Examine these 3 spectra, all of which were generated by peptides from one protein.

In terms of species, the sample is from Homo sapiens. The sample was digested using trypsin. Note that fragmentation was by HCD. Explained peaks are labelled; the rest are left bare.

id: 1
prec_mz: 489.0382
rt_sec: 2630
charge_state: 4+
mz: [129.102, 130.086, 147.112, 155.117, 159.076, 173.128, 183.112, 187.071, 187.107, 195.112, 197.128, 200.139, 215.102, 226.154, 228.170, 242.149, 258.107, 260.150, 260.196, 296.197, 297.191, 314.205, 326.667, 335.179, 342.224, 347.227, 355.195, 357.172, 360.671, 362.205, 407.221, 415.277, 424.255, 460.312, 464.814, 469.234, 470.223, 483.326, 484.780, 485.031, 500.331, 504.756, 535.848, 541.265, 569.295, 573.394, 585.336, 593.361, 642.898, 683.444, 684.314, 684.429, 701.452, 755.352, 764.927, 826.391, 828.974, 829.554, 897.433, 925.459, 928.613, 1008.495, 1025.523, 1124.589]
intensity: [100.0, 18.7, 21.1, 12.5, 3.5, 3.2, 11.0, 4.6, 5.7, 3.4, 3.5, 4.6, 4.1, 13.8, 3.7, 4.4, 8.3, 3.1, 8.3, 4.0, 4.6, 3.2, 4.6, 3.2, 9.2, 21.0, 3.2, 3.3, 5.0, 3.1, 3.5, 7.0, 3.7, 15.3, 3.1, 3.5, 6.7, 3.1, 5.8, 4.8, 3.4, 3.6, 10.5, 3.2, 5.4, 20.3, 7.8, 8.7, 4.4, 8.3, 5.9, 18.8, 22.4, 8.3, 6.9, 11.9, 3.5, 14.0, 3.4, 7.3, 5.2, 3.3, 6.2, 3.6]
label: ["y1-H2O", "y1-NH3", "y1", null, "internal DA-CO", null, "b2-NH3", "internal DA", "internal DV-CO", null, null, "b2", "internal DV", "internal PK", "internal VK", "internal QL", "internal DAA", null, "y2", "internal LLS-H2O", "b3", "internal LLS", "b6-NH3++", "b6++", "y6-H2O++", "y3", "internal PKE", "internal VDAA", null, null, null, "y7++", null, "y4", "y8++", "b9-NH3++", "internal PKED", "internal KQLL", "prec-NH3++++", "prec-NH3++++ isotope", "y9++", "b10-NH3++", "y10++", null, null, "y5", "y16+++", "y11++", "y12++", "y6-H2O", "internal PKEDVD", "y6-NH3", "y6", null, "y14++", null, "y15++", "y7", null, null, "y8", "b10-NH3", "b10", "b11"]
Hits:
* KAPKEDVDAAVKQLLSLK, probability 99%

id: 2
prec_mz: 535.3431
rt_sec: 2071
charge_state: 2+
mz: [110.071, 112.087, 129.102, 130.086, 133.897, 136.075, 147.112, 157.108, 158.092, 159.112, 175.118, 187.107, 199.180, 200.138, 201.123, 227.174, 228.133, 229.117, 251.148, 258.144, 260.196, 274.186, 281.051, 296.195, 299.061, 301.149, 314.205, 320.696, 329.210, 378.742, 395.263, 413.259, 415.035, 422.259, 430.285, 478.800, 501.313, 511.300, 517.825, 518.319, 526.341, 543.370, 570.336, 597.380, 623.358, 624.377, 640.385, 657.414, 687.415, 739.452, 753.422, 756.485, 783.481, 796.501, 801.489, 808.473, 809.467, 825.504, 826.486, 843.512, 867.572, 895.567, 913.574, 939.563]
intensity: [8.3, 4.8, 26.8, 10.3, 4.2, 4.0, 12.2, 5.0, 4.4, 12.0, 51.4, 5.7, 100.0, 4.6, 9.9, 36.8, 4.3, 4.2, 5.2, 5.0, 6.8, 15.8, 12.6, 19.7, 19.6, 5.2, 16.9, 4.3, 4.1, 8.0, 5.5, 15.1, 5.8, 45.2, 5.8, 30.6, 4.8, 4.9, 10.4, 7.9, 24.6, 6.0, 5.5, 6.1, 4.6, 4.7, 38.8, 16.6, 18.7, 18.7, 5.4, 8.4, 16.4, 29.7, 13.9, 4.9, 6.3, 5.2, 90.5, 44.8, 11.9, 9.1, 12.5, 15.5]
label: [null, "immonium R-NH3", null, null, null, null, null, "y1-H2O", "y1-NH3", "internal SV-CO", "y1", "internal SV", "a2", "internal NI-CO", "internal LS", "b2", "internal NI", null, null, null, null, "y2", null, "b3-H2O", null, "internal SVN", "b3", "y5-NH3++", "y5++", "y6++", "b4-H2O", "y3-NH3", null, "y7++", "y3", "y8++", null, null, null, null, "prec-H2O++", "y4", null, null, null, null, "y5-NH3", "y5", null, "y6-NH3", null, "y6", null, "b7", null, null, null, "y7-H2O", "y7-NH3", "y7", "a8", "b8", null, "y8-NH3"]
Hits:
* LLSVNIRVR, probability 99%

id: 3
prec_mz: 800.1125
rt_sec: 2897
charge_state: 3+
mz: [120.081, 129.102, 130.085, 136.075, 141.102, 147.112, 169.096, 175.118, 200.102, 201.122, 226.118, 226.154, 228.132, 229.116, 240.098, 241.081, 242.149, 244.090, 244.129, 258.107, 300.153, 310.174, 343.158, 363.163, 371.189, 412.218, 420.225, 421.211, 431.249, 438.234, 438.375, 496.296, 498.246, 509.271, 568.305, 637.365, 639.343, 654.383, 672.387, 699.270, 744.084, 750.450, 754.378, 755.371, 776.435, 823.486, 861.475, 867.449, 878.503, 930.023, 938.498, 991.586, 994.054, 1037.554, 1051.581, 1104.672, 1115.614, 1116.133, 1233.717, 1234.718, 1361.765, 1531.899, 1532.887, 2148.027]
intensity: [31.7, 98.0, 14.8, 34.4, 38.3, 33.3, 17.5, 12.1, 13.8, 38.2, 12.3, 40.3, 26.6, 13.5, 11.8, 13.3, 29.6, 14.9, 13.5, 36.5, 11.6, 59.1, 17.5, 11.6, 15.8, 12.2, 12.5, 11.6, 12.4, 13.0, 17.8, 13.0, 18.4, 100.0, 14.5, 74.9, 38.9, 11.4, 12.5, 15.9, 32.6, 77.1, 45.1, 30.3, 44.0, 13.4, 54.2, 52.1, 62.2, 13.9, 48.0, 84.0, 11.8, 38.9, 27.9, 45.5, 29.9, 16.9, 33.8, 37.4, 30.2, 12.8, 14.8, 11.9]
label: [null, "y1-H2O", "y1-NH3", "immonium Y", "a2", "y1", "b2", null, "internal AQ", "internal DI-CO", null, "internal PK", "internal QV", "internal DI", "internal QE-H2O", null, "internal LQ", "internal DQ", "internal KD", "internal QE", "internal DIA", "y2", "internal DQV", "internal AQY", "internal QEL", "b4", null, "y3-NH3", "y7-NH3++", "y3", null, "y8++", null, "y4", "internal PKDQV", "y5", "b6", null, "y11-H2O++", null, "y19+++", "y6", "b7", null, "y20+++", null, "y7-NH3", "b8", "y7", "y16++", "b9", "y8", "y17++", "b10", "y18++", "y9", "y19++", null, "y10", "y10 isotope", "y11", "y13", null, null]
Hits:
* APKDQVDIAVQELLQLKAQYK, probability 99%

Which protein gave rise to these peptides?
Bifunctional glutamate/proline--tRNA ligase (EPRS1, P07814).